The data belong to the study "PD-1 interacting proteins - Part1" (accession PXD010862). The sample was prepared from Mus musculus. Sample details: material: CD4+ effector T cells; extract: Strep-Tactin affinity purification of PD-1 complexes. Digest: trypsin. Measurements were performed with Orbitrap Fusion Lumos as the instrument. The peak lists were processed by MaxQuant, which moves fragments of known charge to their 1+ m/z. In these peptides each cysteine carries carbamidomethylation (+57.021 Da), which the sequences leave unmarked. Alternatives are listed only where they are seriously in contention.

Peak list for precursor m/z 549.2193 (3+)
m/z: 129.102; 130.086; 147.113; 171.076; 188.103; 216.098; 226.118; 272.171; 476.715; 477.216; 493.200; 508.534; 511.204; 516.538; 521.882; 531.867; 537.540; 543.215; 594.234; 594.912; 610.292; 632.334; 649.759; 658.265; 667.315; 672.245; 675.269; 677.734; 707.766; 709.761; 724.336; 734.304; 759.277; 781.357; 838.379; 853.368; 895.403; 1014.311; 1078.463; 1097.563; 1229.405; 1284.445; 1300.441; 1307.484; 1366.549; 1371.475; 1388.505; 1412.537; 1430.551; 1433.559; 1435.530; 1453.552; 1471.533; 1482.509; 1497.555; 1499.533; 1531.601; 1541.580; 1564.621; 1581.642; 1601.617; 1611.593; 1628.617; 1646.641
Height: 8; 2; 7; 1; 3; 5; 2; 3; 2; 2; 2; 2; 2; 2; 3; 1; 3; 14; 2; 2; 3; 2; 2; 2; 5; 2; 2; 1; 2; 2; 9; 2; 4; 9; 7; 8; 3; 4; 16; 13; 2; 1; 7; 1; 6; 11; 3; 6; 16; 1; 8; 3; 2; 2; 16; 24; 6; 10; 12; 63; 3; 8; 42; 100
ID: no confident match
Precursor neutral mass: 1644.636 Da